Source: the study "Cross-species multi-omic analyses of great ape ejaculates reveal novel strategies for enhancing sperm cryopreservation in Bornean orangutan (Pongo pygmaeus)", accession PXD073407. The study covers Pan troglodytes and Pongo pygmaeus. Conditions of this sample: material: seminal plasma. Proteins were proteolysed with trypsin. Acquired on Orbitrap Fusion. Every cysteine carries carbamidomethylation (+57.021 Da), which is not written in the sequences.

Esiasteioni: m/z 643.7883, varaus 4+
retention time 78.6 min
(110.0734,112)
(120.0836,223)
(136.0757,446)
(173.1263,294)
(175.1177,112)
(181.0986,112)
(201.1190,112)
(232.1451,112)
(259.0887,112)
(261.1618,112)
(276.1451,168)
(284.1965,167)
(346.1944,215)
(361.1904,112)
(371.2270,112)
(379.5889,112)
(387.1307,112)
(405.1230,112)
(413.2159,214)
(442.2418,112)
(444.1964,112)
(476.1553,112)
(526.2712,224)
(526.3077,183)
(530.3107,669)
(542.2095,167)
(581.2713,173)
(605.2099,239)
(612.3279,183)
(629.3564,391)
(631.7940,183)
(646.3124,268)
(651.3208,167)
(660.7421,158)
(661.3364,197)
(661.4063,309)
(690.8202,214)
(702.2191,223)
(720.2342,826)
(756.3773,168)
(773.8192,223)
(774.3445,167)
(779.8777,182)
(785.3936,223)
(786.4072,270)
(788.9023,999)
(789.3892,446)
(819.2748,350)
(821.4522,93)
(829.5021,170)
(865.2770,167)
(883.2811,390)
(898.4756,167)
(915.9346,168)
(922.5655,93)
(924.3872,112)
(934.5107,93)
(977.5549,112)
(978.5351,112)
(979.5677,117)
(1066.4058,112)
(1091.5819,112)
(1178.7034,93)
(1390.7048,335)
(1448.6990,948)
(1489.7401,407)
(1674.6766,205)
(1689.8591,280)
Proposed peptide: none found